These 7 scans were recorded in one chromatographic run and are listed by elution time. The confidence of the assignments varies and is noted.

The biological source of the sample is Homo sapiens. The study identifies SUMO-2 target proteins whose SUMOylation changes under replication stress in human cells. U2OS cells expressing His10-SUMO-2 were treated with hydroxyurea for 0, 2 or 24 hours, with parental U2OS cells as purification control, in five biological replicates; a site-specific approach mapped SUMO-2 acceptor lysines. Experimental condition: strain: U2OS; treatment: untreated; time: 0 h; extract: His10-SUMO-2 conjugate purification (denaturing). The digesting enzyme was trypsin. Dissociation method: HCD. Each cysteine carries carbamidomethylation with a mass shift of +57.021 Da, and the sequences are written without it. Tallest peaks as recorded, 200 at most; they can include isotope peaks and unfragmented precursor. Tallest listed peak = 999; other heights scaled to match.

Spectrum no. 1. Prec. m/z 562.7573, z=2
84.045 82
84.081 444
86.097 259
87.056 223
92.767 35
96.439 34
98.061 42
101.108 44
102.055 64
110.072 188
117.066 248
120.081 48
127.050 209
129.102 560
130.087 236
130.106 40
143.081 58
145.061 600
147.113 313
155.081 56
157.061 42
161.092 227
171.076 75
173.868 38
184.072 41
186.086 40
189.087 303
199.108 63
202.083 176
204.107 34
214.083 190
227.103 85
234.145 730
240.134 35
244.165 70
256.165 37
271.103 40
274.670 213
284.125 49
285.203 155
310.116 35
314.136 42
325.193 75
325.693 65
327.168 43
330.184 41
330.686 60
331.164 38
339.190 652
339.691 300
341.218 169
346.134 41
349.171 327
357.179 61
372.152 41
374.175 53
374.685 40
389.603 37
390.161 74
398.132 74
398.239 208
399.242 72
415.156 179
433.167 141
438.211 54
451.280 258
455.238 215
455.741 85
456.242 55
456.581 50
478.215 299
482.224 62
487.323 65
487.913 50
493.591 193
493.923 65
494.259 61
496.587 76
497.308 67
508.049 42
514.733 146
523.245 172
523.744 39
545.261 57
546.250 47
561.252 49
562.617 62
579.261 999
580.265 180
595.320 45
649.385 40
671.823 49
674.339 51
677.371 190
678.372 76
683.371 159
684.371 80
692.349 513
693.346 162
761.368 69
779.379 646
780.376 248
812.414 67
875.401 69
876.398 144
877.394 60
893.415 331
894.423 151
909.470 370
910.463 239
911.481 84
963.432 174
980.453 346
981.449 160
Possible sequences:
1) [Carbamyl]-TSNSLTEDSK | 99%
Monoisotopic mass: 1123.4993 Da
Precursor error: +0.7 ppm
Fragment ions:
- y1, 147.11
- y2, 234.15
- y3, 349.17
- y4, 478.22
- y5, 579.26
- y6, 692.35
- y7, 779.38
- y8, 893.42
- y9, 980.45
- b1, 145.06
- b3, 346.13
- b4, 433.17
- b5, 546.25
- y1-18, 129.10
- y1-17, 130.09
- y3-18, 331.16
- y6-18, 674.34
- y7-18, 761.37
- y8-17, 876.40
- y8-18^2+, 438.21
- y9-17, 963.43
- b2-18, 214.08
- b4-18, 415.16
- a1, 117.07
- int. SN-18, 184.07
- int. SN, 202.08
- imm(E-18), 84.05
- imm(K-17), 84.08
- imm(L/I), 86.10
- imm(N), 87.06
- imm(K), 101.11
- imm(E), 102.06
- y1-18 isotope, 130.11
- y5 isotope, 580.27
- y6 isotope, 693.35
- y7 isotope, 780.38
- y8-17 isotope, 877.39
- y8 isotope, 894.42
- y9 isotope, 981.45

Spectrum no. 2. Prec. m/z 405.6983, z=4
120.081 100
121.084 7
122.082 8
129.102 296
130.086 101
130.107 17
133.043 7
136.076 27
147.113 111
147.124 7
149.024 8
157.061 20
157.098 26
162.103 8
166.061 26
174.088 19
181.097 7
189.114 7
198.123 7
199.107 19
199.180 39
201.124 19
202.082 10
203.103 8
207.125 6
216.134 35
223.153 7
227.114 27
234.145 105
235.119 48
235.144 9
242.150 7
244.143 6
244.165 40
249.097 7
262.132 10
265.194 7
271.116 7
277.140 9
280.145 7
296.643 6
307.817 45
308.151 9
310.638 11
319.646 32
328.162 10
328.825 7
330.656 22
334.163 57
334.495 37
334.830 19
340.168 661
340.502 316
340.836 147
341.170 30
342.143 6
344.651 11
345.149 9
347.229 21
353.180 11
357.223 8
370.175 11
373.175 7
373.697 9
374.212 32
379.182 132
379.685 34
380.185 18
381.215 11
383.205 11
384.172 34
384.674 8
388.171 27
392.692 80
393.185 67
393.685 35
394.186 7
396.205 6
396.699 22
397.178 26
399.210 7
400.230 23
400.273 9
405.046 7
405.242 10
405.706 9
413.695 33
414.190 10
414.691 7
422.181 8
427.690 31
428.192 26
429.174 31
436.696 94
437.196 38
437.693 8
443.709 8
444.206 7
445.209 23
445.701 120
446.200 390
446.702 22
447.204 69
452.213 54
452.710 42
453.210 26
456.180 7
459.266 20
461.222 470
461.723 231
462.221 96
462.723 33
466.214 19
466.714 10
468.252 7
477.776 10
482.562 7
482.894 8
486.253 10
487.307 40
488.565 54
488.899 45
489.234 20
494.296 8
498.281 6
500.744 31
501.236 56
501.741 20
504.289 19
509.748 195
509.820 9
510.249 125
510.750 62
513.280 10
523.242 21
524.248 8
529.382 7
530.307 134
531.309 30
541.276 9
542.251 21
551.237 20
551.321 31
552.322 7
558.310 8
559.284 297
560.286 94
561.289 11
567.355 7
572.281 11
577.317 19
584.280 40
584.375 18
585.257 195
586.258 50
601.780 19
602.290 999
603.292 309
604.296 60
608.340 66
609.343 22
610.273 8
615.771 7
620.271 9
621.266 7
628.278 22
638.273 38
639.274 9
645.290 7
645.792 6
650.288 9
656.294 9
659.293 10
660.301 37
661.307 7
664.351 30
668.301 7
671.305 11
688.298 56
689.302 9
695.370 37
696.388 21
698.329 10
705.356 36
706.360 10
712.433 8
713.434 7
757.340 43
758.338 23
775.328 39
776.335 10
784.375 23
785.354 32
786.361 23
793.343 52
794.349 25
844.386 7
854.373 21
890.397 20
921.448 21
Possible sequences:
1) [Carbamyl]-LSRSDPHRCSFSK | 99%
Monoisotopic mass: 1618.7634 Da
Precursor error: +0.4 ppm
Fragment ions:
- y1, 147.11
- y2, 234.15
- y3, 381.22
- y5, 628.28
- y6, 784.38
- y6^2+, 392.69
- y6^3+, 262.13
- y7^2+, 461.22
- y7^3+, 307.82
- y8^2+, 509.75
- y8^3+, 340.17
- y12^3+, 488.57
- b1, 157.10
- b3, 400.23
- b5, 602.29
- y1-17, 130.09
- y7-18^2+, 452.21
- y8-18^2+, 500.74
- y8-17^2+, 501.24
- b3-17, 383.21
- b5-18, 584.28
- a1, 129.10
- a2, 216.13
- int. PH-28, 207.13
- int. PH, 235.12
- int. SR, 244.14
- int. SRSD, 446.20
- int. RCSF, 551.24
- int. PHRCSF, 785.35
- imm(F), 120.08
- imm(C(cam)), 133.04
- imm(F) isotope, 121.08
- a1 isotope, 130.11
- y7^3+ isotope, 308.15
- y8^3+ isotope, 340.50
- y8^3+ 2nd isotope, 340.84
- y8^3+ 3rd isotope, 341.17
- int. SRSD isotope, 447.20
- y7^2+ isotope, 461.72
- y7^2+ 2nd isotope, 462.22
- y7^2+ 3rd isotope, 462.72
- y12^3+ isotope, 488.90
- y12^3+ 2nd isotope, 489.23
- y8-17^2+ isotope, 501.74
- y8^2+ isotope, 510.25
- y8^2+ 2nd isotope, 510.75
- b5 isotope, 603.29
- b5 2nd isotope, 604.30
- int. PHRCSF isotope, 786.36

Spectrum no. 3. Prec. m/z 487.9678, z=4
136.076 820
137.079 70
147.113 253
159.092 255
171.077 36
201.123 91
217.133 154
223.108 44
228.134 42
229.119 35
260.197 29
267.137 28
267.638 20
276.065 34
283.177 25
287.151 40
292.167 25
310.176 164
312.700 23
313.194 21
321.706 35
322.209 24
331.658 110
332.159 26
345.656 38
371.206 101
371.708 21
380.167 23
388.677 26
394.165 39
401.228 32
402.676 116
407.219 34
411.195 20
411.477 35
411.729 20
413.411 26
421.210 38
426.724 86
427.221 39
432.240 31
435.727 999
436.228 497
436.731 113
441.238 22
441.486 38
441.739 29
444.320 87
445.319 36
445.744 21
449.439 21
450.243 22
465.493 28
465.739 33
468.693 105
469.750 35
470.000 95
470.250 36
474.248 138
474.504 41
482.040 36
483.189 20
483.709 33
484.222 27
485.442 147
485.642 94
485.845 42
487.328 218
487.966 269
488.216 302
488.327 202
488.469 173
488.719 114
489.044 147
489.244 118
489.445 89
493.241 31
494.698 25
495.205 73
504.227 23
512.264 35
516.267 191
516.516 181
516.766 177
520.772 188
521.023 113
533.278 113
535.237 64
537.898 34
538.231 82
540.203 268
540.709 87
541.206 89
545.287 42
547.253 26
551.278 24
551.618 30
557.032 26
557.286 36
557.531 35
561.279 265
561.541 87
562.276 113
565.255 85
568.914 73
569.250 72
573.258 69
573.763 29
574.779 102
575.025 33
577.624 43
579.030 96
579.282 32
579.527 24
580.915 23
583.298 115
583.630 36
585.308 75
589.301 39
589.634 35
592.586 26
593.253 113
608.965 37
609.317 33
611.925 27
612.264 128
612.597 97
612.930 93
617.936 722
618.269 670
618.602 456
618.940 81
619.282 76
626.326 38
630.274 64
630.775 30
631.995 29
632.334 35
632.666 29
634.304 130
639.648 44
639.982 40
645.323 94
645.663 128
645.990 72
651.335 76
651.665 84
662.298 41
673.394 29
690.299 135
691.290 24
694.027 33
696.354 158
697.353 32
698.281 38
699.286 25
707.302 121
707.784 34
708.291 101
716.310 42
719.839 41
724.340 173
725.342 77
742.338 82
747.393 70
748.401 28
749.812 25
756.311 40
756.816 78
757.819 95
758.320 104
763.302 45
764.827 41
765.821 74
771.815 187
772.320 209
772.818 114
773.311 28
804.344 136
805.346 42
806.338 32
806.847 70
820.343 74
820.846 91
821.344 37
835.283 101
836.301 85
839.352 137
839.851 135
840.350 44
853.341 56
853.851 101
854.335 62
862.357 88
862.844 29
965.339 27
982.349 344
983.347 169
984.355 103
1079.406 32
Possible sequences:
1) PFRCENCDERFQYK | 70%
2) PFRCENCN[Deamidated]ERFQYK | 20%
Fragment ions (top candidate):
- y1, 147.11
- y2, 310.18
- y4, 585.31
- y5^2+, 371.21
- y6^2+, 435.73
- y7^2+, 493.24
- y8^2+, 573.26
- y9^2+, 630.27
- y12^3+, 568.91
- y13^3+, 617.94
- b3, 401.23
- b5, 690.30
- b5^2+, 345.66
- b6, 804.34
- b6^2+, 402.68
- b8, 1079.41
- b8^2+, 540.20
- b11^2+, 756.31
- b12^2+, 820.34
- y2-18, 292.17
- y3-17, 421.21
- y6-18^2+, 426.72
- b6-17^2+, 394.17
- a2, 217.13
- p-17^4+, 483.71
- p^4+, 487.97
- int. ERFQ, 561.28
- int. FRCE, 593.25
- imm(Y), 136.08
- imm(Y) isotope, 137.08
- y5^2+ isotope, 371.71
- y6^2+ isotope, 436.23
- y6^2+ 2nd isotope, 436.73
- p^4+ isotope, 488.22
- p^4+ 2nd isotope, 488.47
- p^4+ 3rd isotope, 488.72
- b8^2+ isotope, 540.71
- b8^2+ 2nd isotope, 541.21
- y12^3+ isotope, 569.25
- y8^2+ isotope, 573.76
- y13^3+ isotope, 618.27
- y13^3+ 2nd isotope, 618.60
- y13^3+ 3rd isotope, 618.94
- y9^2+ isotope, 630.78
- b6 isotope, 805.35
- b12^2+ isotope, 820.85
- b12^2+ 2nd isotope, 821.34

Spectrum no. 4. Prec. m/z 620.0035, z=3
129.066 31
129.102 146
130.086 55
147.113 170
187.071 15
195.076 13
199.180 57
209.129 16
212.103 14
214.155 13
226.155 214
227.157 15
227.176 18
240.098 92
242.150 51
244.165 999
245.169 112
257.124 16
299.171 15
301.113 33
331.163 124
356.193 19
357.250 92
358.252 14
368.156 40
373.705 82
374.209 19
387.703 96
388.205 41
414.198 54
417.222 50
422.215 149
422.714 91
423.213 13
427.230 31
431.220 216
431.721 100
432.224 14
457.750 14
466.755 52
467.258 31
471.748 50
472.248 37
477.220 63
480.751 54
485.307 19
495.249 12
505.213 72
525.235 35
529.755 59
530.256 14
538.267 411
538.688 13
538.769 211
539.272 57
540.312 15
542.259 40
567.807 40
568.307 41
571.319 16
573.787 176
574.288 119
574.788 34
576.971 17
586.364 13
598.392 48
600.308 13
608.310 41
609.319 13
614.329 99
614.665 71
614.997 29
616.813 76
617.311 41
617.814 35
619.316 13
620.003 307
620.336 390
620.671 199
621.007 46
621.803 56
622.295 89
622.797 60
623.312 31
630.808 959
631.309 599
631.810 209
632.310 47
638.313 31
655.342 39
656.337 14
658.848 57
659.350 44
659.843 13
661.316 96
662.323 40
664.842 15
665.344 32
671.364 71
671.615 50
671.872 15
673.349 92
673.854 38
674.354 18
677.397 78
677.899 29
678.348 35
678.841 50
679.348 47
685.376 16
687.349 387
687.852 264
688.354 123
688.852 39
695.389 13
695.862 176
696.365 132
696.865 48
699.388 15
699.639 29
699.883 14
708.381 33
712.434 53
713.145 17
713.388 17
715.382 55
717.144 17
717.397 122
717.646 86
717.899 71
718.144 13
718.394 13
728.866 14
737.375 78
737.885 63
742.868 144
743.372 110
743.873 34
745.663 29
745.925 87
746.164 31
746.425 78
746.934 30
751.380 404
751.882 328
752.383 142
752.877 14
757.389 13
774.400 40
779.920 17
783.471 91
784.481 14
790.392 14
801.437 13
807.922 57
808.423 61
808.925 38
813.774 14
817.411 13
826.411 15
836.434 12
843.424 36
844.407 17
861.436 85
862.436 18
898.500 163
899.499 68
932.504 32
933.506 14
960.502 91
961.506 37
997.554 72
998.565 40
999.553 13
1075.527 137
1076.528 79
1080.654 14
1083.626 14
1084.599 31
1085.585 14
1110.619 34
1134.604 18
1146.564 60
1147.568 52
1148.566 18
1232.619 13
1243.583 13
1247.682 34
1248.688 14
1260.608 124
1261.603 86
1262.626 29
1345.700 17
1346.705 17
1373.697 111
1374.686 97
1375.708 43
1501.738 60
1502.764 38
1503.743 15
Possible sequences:
1) [Gln->pyro-Glu]-QQQHRLSVDANLQIPK | 99%
Monoisotopic mass: 1856.9857 Da
Precursor error: +1.6 ppm
Fragment ions:
- y1, 147.11
- y2, 244.17
- y3, 357.25
- y4, 485.31
- y5, 598.39
- y6, 712.43
- y7, 783.47
- y8, 898.50
- y10, 1084.60
- y12^2+, 677.40
- y13^2+, 745.93
- b2, 240.10
- b3, 368.16
- b4, 505.21
- b5, 661.32
- b5^2+, 331.16
- b6, 774.40
- b6^2+, 387.70
- b7, 861.44
- b7^2+, 431.22
- b8, 960.50
- b8^2+, 480.75
- b9, 1075.53
- b9^2+, 538.27
- b10, 1146.56
- b10^2+, 573.79
- b11, 1260.61
- b11^2+, 630.81
- b12, 1373.70
- b12^2+, 687.35
- b13, 1501.74
- b13^2+, 751.38
- b14^2+, 807.92
- y1-18, 129.10
- y1-17, 130.09
- y2-18, 226.16
- y14-17^2+, 801.44
- b7-18, 843.42
- b7-17, 844.41
- b7-18^2+, 422.22
- b8-18^2+, 471.75
- b9-17^2+, 529.76
- b11-17, 1243.58
- b11-18^2+, 621.80
- b11-17^2+, 622.30
- b12-18^2+, 678.35
- b12-17^2+, 678.84
- b13-17^2+, 742.87
- a2, 212.10
- a4, 477.22
- a8, 932.50
- a11, 1232.62
- a12, 1345.70
- p-17^3+, 614.33
- p^3+, 620.00
- int. DA, 187.07
- int. LQ-28, 214.16
- int. LQ, 242.15
- int. QQ, 257.12
- int. ANL, 299.17
- int. DAN, 301.11
- int. NLQ, 356.19
- int. DANL, 414.20
- int. ANLQ, 427.23
- y2-18 isotope, 227.16
- y2 isotope, 245.17
- y3 isotope, 358.25
- b6^2+ isotope, 388.21
- b7-18^2+ isotope, 422.71
- b7-18^2+ 2nd isotope, 423.21
- b7^2+ isotope, 431.72
- b7^2+ 2nd isotope, 432.22
- b8-18^2+ isotope, 472.25
- b9-17^2+ isotope, 530.26
- b9^2+ isotope, 538.77
- b9^2+ 2nd isotope, 539.27
- b10^2+ isotope, 574.29
- b10^2+ 2nd isotope, 574.79
- p-17^3+ isotope, 614.67
- p-17^3+ 2nd isotope, 615.00
- p^3+ isotope, 620.34
- p^3+ 2nd isotope, 620.67
- p^3+ 3rd isotope, 621.01
- b11-17^2+ isotope, 622.80
- b11^2+ isotope, 631.31
- b11^2+ 2nd isotope, 631.81
- b11^2+ 3rd isotope, 632.31
- b5 isotope, 662.32
- y12^2+ isotope, 677.90
- b12-17^2+ isotope, 679.35
- b12^2+ isotope, 687.85
- b12^2+ 2nd isotope, 688.35
- b12^2+ 3rd isotope, 688.85
- b13-17^2+ isotope, 743.37
- b13-17^2+ 2nd isotope, 743.87
- y13^2+ isotope, 746.43
- b13^2+ isotope, 751.88
- b13^2+ 2nd isotope, 752.38
- y7 isotope, 784.48
- b14^2+ isotope, 808.42
- b14^2+ 2nd isotope, 808.93
- b7 isotope, 862.44
- y8 isotope, 899.50
- a8 isotope, 933.51
- b8 isotope, 961.51
- b9 isotope, 1076.53
- b10 isotope, 1147.57
- b10 2nd isotope, 1148.57
- b11 isotope, 1261.60
- a12 isotope, 1346.71

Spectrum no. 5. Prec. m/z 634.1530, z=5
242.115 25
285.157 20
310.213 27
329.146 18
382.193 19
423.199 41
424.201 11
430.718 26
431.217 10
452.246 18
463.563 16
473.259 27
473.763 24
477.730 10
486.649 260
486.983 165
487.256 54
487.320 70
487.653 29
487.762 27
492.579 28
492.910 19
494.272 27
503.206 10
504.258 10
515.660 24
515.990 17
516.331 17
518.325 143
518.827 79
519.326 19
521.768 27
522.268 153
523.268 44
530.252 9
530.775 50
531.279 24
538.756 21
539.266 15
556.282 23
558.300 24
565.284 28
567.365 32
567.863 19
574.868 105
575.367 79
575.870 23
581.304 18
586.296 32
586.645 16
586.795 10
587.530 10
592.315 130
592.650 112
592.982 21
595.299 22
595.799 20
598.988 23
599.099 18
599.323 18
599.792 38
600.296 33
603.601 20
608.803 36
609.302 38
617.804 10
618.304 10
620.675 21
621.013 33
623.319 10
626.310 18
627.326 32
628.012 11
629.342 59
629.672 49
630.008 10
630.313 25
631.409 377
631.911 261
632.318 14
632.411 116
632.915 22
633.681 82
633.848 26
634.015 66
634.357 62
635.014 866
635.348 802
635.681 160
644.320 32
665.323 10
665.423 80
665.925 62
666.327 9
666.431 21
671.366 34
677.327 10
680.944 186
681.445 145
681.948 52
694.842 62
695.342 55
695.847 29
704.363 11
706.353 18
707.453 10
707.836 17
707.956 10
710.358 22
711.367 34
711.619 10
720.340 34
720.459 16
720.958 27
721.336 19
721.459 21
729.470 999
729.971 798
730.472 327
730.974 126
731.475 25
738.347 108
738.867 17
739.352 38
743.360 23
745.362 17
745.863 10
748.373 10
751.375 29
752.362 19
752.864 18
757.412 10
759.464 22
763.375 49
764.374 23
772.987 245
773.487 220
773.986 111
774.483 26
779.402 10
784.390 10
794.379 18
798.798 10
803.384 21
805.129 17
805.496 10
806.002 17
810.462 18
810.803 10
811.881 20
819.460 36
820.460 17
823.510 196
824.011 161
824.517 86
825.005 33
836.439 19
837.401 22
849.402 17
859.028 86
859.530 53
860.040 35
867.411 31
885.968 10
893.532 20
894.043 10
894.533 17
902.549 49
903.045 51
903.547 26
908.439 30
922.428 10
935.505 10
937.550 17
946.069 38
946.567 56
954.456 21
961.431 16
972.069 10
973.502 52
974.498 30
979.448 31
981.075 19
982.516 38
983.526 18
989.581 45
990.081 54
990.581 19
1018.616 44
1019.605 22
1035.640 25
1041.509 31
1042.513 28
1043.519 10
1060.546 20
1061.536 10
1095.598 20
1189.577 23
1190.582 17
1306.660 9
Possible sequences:
1) DTPTSHVPSGPLSSSATSPVLLPALPRRTPK | 90%
Monoisotopic mass: 3165.7146 Da
Precursor error: +4.4 ppm
Fragment ions:
- y9, 1035.64
- y9^2+, 518.33
- y10^2+, 574.87
- y11^2+, 631.41
- y12^2+, 680.94
- y13^2+, 729.47
- y13^3+, 486.65
- y14^2+, 772.99
- y14^3+, 515.66
- y15^2+, 823.51
- y16^2+, 859.03
- y17^2+, 902.55
- y18^2+, 946.07
- y19^2+, 989.58
- y24^3+, 810.46
- b7, 738.35
- b9, 922.43
- b10, 979.45
- b11^2+, 538.76
- b12, 1189.58
- b12^2+, 595.30
- b17^2+, 811.88
- y9-17, 1018.62
- y13-18^2+, 720.46
- y13-17^2+, 720.96
- y17-18^2+, 893.53
- y18-17^2+, 937.55
- y19-17^2+, 981.08
- b7-18, 720.34
- b10-18, 961.43
- b12-18^2+, 586.30
- b16-18^2+, 752.36
- int. PSG, 242.12
- int. PVL, 310.21
- int. PTSH, 423.20
- int. PTSHV, 522.27
- int. PTSH isotope, 424.20
- y13^3+ isotope, 486.98
- y13^3+ 2nd isotope, 487.32
- y13^3+ 3rd isotope, 487.65
- y14^3+ isotope, 515.99
- y9^2+ isotope, 518.83
- y9^2+ 2nd isotope, 519.33
- int. PTSHV isotope, 523.27
- y10^2+ isotope, 575.37
- y10^2+ 2nd isotope, 575.87
- b12-18^2+ isotope, 586.80
- b12^2+ isotope, 595.80
- y11^2+ isotope, 631.91
- y11^2+ 2nd isotope, 632.41
- y11^2+ 3rd isotope, 632.92
- y12^2+ isotope, 681.45
- y12^2+ 2nd isotope, 681.95
- y13-17^2+ isotope, 721.46
- y13^2+ isotope, 729.97
- y13^2+ 2nd isotope, 730.47
- y13^2+ 3rd isotope, 730.97
- b7 isotope, 739.35
- b16-18^2+ isotope, 752.86
- y14^2+ isotope, 773.49
- y14^2+ 2nd isotope, 773.99
- y14^2+ 3rd isotope, 774.48
- y24^3+ isotope, 810.80
- y15^2+ isotope, 824.01
- y15^2+ 2nd isotope, 824.52
- y16^2+ isotope, 859.53
- y17^2+ isotope, 903.05
- y17^2+ 2nd isotope, 903.55
- y18^2+ isotope, 946.57
- y19^2+ isotope, 990.08
- y19^2+ 2nd isotope, 990.58
- b12 isotope, 1190.58

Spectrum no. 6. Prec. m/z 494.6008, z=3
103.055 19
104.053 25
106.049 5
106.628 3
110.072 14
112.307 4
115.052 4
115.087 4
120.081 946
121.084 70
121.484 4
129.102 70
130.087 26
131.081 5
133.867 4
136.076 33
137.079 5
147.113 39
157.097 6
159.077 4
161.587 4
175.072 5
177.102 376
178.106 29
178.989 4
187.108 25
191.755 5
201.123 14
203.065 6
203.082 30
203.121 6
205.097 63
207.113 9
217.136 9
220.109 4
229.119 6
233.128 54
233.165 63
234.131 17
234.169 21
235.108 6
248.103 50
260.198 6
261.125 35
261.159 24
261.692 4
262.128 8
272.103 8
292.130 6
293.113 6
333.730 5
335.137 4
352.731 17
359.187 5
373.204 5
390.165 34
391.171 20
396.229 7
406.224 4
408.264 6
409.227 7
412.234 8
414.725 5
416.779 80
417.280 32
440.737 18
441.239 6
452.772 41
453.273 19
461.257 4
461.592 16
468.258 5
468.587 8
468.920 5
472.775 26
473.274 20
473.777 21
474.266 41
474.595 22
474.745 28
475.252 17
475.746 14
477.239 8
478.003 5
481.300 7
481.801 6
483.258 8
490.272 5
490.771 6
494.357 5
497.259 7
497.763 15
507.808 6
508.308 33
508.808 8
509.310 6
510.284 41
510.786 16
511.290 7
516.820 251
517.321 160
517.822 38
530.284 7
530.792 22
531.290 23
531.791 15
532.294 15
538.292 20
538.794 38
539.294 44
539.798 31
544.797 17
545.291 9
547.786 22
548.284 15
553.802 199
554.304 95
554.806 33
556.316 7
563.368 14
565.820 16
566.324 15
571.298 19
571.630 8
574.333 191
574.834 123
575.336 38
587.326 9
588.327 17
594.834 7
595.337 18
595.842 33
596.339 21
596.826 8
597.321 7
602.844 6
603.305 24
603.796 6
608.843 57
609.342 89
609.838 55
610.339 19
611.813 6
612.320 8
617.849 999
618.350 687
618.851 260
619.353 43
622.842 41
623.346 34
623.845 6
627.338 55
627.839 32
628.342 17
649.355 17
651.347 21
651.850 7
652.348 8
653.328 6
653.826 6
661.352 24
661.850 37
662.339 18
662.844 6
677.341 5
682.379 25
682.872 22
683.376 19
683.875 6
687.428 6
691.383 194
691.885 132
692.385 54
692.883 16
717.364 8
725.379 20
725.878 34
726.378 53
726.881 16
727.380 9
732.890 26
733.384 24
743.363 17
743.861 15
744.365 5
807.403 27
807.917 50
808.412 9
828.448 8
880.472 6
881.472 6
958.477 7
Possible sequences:
1) [Carbamyl]-GFSDAEIRRFIK | 99%
Monoisotopic mass: 1480.7787 Da
Precursor error: +1.3 ppm
Fragment ions:
- y1, 147.11
- y2, 260.20
- y4, 563.37
- y6^2+, 416.78
- y7^2+, 481.30
- y8^2+, 516.82
- y9^2+, 574.33
- y10^2+, 617.85
- y10^3+, 412.23
- y11^2+, 691.38
- y11^3+, 461.26
- b2, 248.10
- b3, 335.14
- y1-18, 129.10
- y1-17, 130.09
- y6-17^2+, 408.26
- y8-17^2+, 508.31
- y9-17^2+, 565.82
- y10-18^2+, 608.84
- y10-17^2+, 609.34
- y11-18^2+, 682.38
- y11-17^2+, 682.87
- a2, 220.11
- int. SD-28, 175.07
- int. SD, 203.07
- int. FS-28, 207.11
- int. FI-28, 233.17
- int. FS, 235.11
- int. FI, 261.16
- imm(F), 120.08
- imm(F) isotope, 121.08
- int. FI-28 isotope, 234.17
- y6^2+ isotope, 417.28
- y7^2+ isotope, 481.80
- y8-17^2+ isotope, 508.81
- y8-17^2+ 2nd isotope, 509.31
- y8^2+ isotope, 517.32
- y8^2+ 2nd isotope, 517.82
- y9-17^2+ isotope, 566.32
- y9^2+ isotope, 574.83
- y9^2+ 2nd isotope, 575.34
- y10-17^2+ isotope, 609.84
- y10-17^2+ 2nd isotope, 610.34
- y10^2+ isotope, 618.35
- y10^2+ 2nd isotope, 618.85
- y10^2+ 3rd isotope, 619.35
- y11-17^2+ isotope, 683.38
- y11-17^2+ 2nd isotope, 683.88
- y11^2+ isotope, 691.89
- y11^2+ 2nd isotope, 692.39
- y11^2+ 3rd isotope, 692.88

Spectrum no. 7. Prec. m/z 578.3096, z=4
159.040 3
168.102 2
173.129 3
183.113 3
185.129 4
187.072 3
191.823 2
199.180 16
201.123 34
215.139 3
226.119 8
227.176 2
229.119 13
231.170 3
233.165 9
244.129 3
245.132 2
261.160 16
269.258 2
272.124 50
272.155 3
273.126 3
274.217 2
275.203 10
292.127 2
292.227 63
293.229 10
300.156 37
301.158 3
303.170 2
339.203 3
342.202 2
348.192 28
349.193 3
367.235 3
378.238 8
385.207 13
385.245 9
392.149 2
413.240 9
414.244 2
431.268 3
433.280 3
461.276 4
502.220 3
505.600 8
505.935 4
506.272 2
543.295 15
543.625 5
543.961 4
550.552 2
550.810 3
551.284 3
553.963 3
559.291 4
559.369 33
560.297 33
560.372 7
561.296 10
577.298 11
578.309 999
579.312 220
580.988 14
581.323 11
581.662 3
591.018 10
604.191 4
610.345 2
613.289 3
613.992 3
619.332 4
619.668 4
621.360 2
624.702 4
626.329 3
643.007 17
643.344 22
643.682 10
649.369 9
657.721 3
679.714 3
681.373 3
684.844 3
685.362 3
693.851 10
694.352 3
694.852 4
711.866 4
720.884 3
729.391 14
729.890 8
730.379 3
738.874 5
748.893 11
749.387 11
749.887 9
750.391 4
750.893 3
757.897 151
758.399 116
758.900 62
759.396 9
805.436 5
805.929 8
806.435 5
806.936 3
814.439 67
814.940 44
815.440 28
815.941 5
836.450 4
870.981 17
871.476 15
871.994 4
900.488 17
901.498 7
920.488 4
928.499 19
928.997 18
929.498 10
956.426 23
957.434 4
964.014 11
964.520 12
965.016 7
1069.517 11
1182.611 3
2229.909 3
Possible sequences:
1) [Acetyl]-DLLADLIGCQRLPEDQRKK | 99%
Monoisotopic mass: 2309.2162 Da
Precursor error: -3.0 ppm
Fragment ions:
- y4, 559.37
- y7, 900.49
- y10^2+, 649.37
- y11^2+, 729.39
- y12^2+, 757.90
- y12^3+, 505.60
- y13^2+, 814.44
- y13^3+, 543.30
- y14^2+, 870.98
- y14^3+, 580.99
- y15^2+, 928.50
- y15^3+, 619.33
- y16^2+, 964.01
- y16^3+, 643.01
- y12-18^2+, 748.89
- y13-18^2+, 805.44
- y13-17^2+, 805.93
- p^4+, 578.31
- int. LA, 185.13
- int. AD, 187.07
- int. LL-28, 199.18
- int. DL-28, 201.12
- int. LL, 227.18
- int. DL, 229.12
- int. LAD, 300.16
- int. DLI, 342.20
- int. LLAD, 413.24
- int. GCQR, 502.22
- int. LAD isotope, 301.16
- int. LLAD isotope, 414.24
- y12^3+ isotope, 505.94
- y12^3+ 2nd isotope, 506.27
- y13^3+ isotope, 543.63
- y13^3+ 2nd isotope, 543.96
- y4 isotope, 560.37
- y14^3+ isotope, 581.32
- y14^3+ 2nd isotope, 581.66
- y15^3+ isotope, 619.67
- y16^3+ isotope, 643.34
- y16^3+ 2nd isotope, 643.68
- y11^2+ isotope, 729.89
- y12^2+ isotope, 758.40
- y12^2+ 2nd isotope, 758.90
- y12^2+ 3rd isotope, 759.40
- y13-17^2+ isotope, 806.44
- y13-17^2+ 2nd isotope, 806.94
- y13^2+ isotope, 814.94
- y13^2+ 2nd isotope, 815.44
- y13^2+ 3rd isotope, 815.94
- y14^2+ isotope, 871.48
- y7 isotope, 901.50
- y15^2+ isotope, 929.00
- y15^2+ 2nd isotope, 929.50
- y16^2+ isotope, 964.52
- y16^2+ 2nd isotope, 965.02